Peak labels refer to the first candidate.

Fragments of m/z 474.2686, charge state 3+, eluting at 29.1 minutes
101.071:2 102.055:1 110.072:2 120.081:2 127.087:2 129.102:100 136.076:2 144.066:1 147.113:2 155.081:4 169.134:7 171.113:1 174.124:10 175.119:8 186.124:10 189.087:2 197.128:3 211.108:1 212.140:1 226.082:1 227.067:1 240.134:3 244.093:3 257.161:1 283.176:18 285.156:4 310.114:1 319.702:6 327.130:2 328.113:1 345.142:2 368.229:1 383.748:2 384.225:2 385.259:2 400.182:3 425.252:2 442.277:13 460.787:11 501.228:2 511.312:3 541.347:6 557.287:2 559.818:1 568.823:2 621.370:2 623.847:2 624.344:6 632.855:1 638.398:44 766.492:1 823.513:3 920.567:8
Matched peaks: a1 (129.102); y6 (638.398); internal PGK (283.176); y4 (442.277); y9²⁺ (460.787); internal GK (186.124); y9 (920.567); y1 (175.119); internal PV-CO (169.134); y5 (541.347); y12-NH3²⁺ (624.344); y6²⁺ (319.702); b2 (285.156); internal PG (155.081); y8 (823.513); internal PV (197.128); internal QD (244.093); y10²⁺ (511.312); b3 (400.182); Imm-Q (101.071); y11²⁺ (568.823); y4-NH3 (425.252); internal QDT-H2O (327.130); y7²⁺ (383.748); b4 (501.228); y6-NH3 (621.370); y3 (385.259); internal QDT (345.142); internal PG-CO (127.087); b12²⁺ (623.847); internal TPGK (384.225); y7 (766.492); y3-NH3 (368.229); a2 (257.161); y11-H2O²⁺ (559.818); y12²⁺ (632.855)
Proposed peptide: (+57.02)-VQDTPGKPVGPIR [0.85]
Mods: carbamidomethylation on the N-terminus; Formula: C62H105N19O19; Calculated mass: 1419.7834 Da; Precursor error: +0.4 ppm; Cleavages seen: 11 of 12; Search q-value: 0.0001

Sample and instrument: Species sampled: Sus scrofa domesticus. Protein digestion was performed with trypsin. Peptides were fragmented with HCD and the spectra were recorded on Q Exactive HF.